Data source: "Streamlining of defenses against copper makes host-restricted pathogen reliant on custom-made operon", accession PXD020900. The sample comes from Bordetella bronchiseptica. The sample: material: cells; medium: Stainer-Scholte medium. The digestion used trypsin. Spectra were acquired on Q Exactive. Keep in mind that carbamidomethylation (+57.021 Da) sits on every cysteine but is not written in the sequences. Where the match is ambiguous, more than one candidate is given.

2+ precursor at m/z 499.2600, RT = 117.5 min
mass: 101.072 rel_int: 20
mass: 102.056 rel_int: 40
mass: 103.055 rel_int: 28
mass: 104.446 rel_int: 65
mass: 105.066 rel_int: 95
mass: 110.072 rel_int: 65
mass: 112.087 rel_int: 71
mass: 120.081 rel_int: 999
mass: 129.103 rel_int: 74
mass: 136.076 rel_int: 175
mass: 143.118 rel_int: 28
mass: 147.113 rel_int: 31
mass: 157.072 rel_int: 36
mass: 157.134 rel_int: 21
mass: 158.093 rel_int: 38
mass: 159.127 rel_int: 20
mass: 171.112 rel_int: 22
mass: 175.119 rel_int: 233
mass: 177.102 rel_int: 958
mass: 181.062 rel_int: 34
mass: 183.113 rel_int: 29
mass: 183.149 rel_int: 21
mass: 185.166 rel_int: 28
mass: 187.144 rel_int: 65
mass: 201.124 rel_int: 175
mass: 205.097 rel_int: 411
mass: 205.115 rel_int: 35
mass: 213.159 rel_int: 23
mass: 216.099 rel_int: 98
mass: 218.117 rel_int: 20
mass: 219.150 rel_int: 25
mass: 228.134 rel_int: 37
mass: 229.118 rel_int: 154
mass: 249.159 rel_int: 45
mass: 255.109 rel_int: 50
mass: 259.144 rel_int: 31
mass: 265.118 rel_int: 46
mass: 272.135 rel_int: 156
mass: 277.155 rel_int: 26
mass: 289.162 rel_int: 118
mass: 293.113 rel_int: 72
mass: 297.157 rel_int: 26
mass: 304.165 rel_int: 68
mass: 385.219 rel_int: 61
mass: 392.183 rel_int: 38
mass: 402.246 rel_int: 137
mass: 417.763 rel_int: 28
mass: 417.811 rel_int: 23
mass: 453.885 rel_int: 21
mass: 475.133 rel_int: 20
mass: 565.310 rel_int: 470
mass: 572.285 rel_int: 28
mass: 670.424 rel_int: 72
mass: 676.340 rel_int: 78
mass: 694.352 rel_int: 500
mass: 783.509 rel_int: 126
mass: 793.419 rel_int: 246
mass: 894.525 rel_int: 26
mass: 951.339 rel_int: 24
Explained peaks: 102.06 = Imm-E, 112.09 = Imm-R-NH3, 120.08 = Imm-F, 136.08 = Imm-Y, 158.09 = y1-NH3, 175.12 = y1, 177.10 = a2, 201.12 = VE-CO internal, 205.10 = b2, 228.13 = IN internal, 229.12 = VE internal, 249.16 = YI-CO internal, 265.12 = EY-CO internal, 272.14 = y2-NH3, 277.16 = YI internal, 289.16 = y2, 293.11 = EY internal, 304.17 = b3, 385.22 = y3-NH3, 392.18 = VEY internal, 402.25 = y3, 565.31 = y4, 676.34 = y5-H2O, 694.35 = y5, 793.42 = y6
Best match: GFVEYINR
Match confidence: 99%
PTMs: none; Molecular formula: C46H68N12O13; Calculated monoisotopic mass: 996.5029 Da; Precursor error: +2.6 ppm; Bond coverage: 6 of 7; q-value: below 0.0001; Measured neutral mass: 996.505 Da; Order not fixed by the main ion series: G1-F2